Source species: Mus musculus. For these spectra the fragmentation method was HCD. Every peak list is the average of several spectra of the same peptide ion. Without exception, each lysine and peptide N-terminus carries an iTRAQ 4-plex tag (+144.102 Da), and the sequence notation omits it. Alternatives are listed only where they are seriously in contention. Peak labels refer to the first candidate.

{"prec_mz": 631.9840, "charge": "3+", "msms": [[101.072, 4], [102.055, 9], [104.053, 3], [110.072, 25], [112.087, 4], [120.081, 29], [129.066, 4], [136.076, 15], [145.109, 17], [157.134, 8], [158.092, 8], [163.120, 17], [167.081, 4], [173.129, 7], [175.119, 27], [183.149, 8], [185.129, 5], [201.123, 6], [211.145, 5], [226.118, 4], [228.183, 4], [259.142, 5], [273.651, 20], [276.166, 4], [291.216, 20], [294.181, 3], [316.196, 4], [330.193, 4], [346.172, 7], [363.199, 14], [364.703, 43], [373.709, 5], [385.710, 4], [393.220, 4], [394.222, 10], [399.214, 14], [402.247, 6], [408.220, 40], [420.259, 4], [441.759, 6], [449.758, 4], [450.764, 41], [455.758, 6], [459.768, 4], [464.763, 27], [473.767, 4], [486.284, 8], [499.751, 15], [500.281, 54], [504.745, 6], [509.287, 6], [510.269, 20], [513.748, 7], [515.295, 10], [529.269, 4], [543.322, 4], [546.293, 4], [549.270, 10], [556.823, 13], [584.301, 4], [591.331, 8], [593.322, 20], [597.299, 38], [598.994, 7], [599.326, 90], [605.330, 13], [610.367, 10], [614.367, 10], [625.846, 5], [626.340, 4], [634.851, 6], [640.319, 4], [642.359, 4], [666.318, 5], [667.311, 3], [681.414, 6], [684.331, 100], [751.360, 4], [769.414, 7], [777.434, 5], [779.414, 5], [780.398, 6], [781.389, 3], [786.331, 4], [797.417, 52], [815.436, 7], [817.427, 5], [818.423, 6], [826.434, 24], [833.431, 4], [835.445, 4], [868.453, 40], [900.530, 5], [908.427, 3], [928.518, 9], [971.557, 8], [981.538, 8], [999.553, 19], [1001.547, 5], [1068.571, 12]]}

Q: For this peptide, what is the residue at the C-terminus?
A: Arginine, symbol R.

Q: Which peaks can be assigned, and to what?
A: 175.119 = y1 | 276.166 = y2 | 363.199 = y3 | 510.269 = y4 | 597.299 = y5 | 684.331 = y6 | 797.417 = y7 | 399.214 = y7++ | 868.453 = y8 | 981.538 = y9 | 1068.571 = y10 | 546.293 = b3 | 273.651 = b3++ | 330.193 = b4++ | 513.748 = b7++ | 549.270 = b8++ | 158.092 = y1-NH3 | 346.172 = y3-NH3 | 666.318 = y6-H2O | 667.311 = y6-NH3 | 625.846 = y12-H3PO4++ | 769.414 = y14-H3PO4++ | 529.269 = b3-NH3 | 364.703 = b5-H3PO4++ | 815.436 = b6-H3PO4 | 408.220 = b6-H3PO4++ | 928.518 = b7-H3PO4 | 464.763 = b7-H3PO4++ | 504.745 = b7-H2O++ | 999.553 = b8-H3PO4 | 500.281 = b8-H3PO4++ | 556.823 = b9-H3PO4++ | 640.319 = b10-H2O++ | 599.326 = precursor-H3PO4+++ | 157.134 = internal LA-CO | 173.129 = internal SL-CO | 185.129 = internal LA | 201.123 = internal SL | 104.053 = Imm-M | 112.087 = Imm-R-NH3 | 120.081 = Imm-F | 145.109 = whole tag | 626.340 = y12-H3PO4++ M+1

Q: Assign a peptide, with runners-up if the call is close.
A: {"NMRLS[+79.9663]SLALSSFSTR": "probable, 95%"}

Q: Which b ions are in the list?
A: b3, b4, b7 and b8.